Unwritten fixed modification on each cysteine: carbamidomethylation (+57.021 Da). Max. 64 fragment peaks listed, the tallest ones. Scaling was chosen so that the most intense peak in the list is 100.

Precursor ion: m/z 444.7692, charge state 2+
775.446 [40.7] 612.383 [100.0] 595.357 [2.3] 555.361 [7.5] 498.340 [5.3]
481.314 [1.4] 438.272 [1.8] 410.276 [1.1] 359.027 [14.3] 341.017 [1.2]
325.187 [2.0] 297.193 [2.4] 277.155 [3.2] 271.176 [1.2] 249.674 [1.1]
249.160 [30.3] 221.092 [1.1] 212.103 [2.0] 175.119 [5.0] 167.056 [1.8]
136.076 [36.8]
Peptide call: LYGGPLLR
Confidence: 99%
Mass error: +1.1 ppm; Share of listed intensity explained: 91%; Backbone bonds with an ion: 5 of 7; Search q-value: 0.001
Assigned peaks:
- y(6), 612.383
- y(7), 775.446
- Imm-Y, 136.076
- a(2), 249.160
- y(5), 555.361
- y(4), 498.340
- y(1), 175.119
- b(2), 277.155
- y(6)-NH3, 595.357
- internal GGPL, 325.187
- internal GGP, 212.103
- y(4)-NH3, 481.314
- y(2)-NH3, 271.176
- internal YG, 221.092
- y(4)^2, 249.674

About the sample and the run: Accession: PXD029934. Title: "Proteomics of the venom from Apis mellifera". Organism: Apis mellifera. Recorded for this sample: material: crude venom. Digestion was done with trypsin. Source instrument: Q Exactive HF-X.